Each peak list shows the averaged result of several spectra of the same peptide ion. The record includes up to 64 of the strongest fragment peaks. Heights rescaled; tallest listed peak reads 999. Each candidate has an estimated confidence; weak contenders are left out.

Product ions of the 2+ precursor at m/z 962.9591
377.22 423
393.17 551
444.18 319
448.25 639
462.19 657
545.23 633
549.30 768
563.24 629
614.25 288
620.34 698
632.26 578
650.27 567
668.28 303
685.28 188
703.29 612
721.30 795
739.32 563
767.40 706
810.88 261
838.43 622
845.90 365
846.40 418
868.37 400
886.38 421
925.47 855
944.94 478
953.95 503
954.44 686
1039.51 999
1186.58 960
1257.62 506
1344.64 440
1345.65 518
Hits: {"SFASSTSAFNSAFATAMVK": 0.99}
Elemental formula: C85H129N21O28S
Monoisotopic mass: 1923.9037 Da
Matched intensity: 82%
From protein: Peroxidase 66 (PER66, A5H454)
Position in protein: 279-297
Order not shown by the fragments: S1-F2, A3-S4, S5-T6, M17-K19
Explained peaks: [(377.22, "y3"), (393.17, "b4"), (448.25, "y4"), (462.19, "b5-H2O"), (549.30, "y5"), (563.24, "b6-H2O"), (620.34, "y6"), (650.27, "b7-H2O"), (668.28, "b7"), (721.30, "b8-H2O"), (739.32, "b8"), (767.40, "y7"), (838.43, "y8"), (845.90, "y17^2+"), (846.40, "y17^2+ 13C"), (868.37, "b9-H2O"), (886.38, "b9"), (925.47, "y9"), (953.95, "precursor-H2O^2+"), (954.44, "precursor-NH3^2+"), (1039.51, "y10"), (1186.58, "y11"), (1257.62, "y12"), (1344.64, "y13"), (1345.65, "y13 13C")]

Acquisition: Sample source (organism): Zea mays. Dissociation method: CID.